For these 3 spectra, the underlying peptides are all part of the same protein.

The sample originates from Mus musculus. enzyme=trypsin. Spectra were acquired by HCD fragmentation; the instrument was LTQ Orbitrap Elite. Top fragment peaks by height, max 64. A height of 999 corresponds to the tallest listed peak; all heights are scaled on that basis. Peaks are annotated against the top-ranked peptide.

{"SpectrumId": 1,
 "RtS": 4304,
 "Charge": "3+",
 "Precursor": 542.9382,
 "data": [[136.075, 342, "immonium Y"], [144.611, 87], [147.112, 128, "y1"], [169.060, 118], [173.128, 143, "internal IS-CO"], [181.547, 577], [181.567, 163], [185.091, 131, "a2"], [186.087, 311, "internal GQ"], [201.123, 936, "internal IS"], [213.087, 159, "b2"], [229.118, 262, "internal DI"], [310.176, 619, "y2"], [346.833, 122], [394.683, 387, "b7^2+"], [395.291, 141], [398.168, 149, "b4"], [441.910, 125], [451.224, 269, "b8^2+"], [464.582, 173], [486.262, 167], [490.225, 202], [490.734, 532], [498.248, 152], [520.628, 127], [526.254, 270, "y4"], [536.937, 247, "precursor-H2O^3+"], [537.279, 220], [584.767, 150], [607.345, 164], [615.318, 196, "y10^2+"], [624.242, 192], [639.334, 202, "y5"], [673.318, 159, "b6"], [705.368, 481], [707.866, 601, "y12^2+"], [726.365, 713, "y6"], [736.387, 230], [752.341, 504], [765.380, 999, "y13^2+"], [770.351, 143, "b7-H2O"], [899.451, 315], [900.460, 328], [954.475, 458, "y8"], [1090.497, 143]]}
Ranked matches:
* PDGQFKDISLSEYK, confident, 99%

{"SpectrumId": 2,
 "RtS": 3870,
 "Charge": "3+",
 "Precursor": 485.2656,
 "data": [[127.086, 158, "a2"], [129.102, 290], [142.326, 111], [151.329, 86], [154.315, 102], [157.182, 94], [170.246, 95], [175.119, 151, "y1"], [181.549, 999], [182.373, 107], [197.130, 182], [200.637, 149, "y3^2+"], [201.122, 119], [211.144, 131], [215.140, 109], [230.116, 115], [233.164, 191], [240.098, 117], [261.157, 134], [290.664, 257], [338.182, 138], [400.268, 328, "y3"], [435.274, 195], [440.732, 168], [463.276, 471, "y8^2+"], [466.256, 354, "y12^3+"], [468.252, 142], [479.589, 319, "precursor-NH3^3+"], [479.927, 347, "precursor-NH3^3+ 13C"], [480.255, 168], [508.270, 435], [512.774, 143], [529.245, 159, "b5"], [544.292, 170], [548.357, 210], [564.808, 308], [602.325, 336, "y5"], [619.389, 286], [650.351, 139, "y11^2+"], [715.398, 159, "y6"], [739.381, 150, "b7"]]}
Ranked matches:
* GPM(ox)NIPLISDPKR, fairly confident, 95%

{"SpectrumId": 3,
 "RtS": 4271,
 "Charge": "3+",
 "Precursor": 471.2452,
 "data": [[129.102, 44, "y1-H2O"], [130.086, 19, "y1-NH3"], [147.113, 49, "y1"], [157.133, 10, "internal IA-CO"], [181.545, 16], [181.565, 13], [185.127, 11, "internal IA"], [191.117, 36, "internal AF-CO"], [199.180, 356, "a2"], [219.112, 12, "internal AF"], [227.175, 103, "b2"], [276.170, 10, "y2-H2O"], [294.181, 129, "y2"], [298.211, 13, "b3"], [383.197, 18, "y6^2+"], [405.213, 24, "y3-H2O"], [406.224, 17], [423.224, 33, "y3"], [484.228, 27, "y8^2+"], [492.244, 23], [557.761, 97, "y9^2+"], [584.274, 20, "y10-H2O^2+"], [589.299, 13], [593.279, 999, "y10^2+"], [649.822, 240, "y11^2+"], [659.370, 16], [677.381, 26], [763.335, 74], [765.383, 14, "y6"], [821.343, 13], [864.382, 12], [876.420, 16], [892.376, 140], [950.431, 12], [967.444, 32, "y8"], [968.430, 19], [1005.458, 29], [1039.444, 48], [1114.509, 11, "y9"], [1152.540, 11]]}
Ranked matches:
* IIAFSDRADEFK, confident, 99%

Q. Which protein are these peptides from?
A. Peroxiredoxin-1 (Prdx1, P35700).

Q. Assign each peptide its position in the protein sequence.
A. PDGQFKDISLSEYK (22-35), IIAFSDRADEFK (56-67), GPMNIPLISDPKR (98-110).

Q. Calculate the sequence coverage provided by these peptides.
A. 39/199 residues (20%).